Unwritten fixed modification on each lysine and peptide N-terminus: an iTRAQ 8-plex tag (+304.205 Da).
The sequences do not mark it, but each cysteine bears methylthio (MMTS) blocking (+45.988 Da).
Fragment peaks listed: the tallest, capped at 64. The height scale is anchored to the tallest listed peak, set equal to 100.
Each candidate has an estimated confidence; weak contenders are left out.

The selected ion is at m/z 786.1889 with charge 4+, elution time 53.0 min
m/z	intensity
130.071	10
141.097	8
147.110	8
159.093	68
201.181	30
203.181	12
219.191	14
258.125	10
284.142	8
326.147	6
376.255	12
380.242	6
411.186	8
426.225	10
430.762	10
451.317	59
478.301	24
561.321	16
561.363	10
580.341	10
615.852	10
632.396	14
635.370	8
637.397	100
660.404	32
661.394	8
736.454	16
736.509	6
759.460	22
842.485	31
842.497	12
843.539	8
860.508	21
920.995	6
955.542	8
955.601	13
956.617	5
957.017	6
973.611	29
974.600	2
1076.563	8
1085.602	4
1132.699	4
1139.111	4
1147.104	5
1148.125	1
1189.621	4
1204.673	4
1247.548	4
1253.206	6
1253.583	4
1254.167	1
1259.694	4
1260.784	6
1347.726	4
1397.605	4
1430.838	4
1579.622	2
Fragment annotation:
451.317  y1 +K
637.397  y2 +W
736.454  y3 +V
920.995  y15++
376.255  b1 +A
561.321  b3 +GQ
660.404  b4 +V
759.460  b5 +V
860.508  b6 +T
973.611  b7 +I
1147.104  b21++
1076.563  y18-NH3++
842.497  b6-H2O
955.601  b7-H2O
258.125  internal WA
326.147  internal THS
411.186  internal PPTD
159.093  Imm-W
Rank 1: AGQVVTIWAAGAGATHSPPTDLVWK, 0.90
Elemental formula: C130[13C]14H225N37[15N]2O39; Calculated monoisotopic mass: 3140.7232 Da; Error: +1.0 ppm; Explained intensity: 58%; Cleavages seen: 11 of 24; Source protein: Prelamin-A/C (LMNA, P02545); Protein positions: 491-515; Neutral mass: 3140.726 Da

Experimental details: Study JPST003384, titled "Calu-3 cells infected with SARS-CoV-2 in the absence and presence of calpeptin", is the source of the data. Sampled organism(s): Homo sapiens. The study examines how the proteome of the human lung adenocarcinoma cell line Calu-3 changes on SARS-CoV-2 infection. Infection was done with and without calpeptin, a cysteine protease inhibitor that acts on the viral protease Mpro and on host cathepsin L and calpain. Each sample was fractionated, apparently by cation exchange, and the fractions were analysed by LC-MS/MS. Enzyme used for proteolysis: trypsin. The experiment used TripleTOF 5600 as its mass spectrometer.